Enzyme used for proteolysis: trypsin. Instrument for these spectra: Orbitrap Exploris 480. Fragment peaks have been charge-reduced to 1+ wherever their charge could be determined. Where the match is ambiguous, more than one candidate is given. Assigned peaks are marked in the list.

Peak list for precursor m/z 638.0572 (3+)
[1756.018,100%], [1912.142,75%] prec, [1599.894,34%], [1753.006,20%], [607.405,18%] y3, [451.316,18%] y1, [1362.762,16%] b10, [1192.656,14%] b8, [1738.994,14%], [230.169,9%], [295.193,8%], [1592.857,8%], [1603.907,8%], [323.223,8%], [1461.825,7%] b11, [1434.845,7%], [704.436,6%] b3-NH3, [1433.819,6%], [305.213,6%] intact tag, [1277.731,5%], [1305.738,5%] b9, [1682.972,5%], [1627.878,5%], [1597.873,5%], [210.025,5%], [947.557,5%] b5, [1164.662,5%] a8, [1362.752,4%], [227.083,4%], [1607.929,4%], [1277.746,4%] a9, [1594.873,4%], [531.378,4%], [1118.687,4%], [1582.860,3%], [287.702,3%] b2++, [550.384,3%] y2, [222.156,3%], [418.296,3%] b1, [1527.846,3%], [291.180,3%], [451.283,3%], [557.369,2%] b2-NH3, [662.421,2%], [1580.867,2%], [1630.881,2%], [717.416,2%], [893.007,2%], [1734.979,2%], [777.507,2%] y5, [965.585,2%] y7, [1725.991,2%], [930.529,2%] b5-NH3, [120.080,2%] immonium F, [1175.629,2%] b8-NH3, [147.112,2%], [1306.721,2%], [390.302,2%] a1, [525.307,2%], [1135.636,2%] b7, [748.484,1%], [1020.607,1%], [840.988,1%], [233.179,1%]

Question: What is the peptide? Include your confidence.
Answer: [+304.2071]-IRFPETSGIGVK[+304.2071]
Probability correct: 0.99

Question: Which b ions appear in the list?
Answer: b1, b2, b5, b7, b8, b9, b10 and b11.